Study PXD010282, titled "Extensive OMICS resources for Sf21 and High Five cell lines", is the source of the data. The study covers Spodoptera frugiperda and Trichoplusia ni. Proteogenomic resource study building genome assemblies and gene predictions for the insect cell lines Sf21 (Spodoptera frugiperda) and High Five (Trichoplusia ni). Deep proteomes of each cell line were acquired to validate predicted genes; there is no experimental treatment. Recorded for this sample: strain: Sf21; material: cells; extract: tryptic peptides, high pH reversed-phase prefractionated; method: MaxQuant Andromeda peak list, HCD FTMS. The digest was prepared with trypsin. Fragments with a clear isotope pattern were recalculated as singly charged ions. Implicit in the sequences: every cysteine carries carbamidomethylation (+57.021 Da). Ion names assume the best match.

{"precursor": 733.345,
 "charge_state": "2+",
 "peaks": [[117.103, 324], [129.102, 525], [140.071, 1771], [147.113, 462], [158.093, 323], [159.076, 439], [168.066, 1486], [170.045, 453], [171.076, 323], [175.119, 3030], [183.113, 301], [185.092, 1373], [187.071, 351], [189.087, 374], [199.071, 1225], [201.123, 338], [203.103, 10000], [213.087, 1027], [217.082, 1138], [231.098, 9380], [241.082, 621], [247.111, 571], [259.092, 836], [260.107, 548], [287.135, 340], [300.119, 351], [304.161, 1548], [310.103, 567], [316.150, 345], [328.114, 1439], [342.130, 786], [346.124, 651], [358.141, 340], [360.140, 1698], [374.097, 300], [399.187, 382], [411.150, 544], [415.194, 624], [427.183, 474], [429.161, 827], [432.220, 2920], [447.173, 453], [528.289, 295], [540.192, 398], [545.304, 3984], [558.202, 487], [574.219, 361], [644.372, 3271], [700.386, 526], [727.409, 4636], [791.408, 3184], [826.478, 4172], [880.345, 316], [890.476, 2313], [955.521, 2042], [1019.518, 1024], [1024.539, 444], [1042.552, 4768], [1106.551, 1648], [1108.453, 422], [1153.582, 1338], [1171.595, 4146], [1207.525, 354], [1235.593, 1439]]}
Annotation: {"y1 +R": 175.119, "y2 +E": 304.161, "y3 +Q": 432.220, "y4 +L": 545.304, "y5 +V": 644.372, "y6 +M[Oxidation]": 791.408, "y7 +V": 890.476, "y8 +E": 1019.518, "y9 +S": 1106.551, "y10 +E": 1235.593, "b2 +TE": 231.098, "b3 +E": 360.140, "b4 +S": 447.173, "y1-NH3": 158.093, "y2-NH3": 287.135, "y3-NH3": 415.194, "y6-CH4SO": 727.409, "y7-CH4SO": 826.478, "y8-CH4SO": 955.521, "y9-CH4SO": 1042.552, "y10-CH4SO": 1171.595, "b2-H2O": 213.087, "b3-H2O": 342.130, "b4-H2O": 429.161, "b5-H2O": 558.202, "a2": 203.103, "int. ES-CO": 189.087, "int. ES-H2O": 199.071, "int. ES": 217.082, "int. EE-H2O": 241.082, "int. VM[Oxidation]": 247.111, "int. EE": 259.092, "int. SEV": 316.150, "int. EES-H2O": 328.114, "int. EES": 346.124}
Rank 1: TEESEVM[Oxidation]VLQER (confident, 99%)
Formula: C59H100N16O25S; Explained intensity: 83%; Bond coverage: 10 of 11; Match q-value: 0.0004; Neutral mass: 1464.675 Da; Order taken from the database: T1-E2